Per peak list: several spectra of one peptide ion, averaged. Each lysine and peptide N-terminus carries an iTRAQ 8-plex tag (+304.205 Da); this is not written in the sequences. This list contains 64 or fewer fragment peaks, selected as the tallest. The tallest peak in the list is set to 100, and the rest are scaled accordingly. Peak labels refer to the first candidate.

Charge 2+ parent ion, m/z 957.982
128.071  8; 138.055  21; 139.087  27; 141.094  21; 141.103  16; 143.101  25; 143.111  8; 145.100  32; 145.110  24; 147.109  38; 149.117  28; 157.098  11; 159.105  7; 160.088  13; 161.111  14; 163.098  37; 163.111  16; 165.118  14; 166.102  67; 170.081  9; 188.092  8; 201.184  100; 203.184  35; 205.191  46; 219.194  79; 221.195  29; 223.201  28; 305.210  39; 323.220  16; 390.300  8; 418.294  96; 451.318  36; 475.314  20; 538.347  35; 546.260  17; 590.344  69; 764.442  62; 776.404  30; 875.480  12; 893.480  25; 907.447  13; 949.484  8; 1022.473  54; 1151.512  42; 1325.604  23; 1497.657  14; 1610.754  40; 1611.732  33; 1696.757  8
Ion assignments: 451.318 y1, 538.347 y2, 764.442 y4, 893.480 y5, 1325.604 y9, 1497.657 y11, 418.294 b1, 475.314 b2, 590.344 b3, 776.404 b5, 907.447 b6, 1022.473 b7, 1151.512 b8, 875.480 y5-H2O, 390.300 a1, 305.210 whole tag
Ranked matches: {"LGDGEMDEPESK": "confident"}
Molecular formula: C66[13C]14H131N19[15N]2O30S; Calculated monoisotopic mass: 1913.9502 Da; Cleavages seen: 9 of 11; Organism: Escherichia coli; Stretches of unproven order: G4-E5, P9-E10

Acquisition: Biological source: Escherichia coli. The peptide ions were fragmented by HCD.